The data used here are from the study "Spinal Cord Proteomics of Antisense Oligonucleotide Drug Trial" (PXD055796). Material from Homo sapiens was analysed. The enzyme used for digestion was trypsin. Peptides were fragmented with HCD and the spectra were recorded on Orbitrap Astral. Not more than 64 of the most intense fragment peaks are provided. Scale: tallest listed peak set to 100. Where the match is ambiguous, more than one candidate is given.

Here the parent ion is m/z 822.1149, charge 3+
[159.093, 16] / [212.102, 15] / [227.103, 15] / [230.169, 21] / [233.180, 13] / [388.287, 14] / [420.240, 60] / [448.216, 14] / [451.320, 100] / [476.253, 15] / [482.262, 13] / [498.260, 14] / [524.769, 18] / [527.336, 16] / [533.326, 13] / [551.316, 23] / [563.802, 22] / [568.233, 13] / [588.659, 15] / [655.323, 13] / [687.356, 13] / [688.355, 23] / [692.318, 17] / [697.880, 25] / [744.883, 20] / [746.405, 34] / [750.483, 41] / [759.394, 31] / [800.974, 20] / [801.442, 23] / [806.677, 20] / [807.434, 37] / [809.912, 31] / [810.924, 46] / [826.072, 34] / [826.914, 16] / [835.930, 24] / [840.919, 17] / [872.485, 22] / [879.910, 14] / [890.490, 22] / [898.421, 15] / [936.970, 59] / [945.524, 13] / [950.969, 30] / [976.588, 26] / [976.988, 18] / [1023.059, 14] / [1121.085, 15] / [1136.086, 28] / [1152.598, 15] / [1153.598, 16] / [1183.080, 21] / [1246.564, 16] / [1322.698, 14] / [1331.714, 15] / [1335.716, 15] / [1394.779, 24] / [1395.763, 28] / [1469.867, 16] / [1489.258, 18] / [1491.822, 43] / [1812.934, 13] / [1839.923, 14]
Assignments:
- 159.093: immonium W
- 420.240: b1
- 451.320: y1
- 688.355: b4
- 697.880: y9^2+
- 746.405: y10^2+
- 750.483: y3
- 759.394: b5
- 872.485: b6
- 1023.059: y16^2+
- 1394.779: y9
- 1491.822: y10
Peptide candidates:
  [+304.2071]-DGPNALTPPPTTPEWIK[+304.2071] with a sodium ion in place of a proton (+21.982 Da) (unlocalised)	90%
Species: Homo sapiens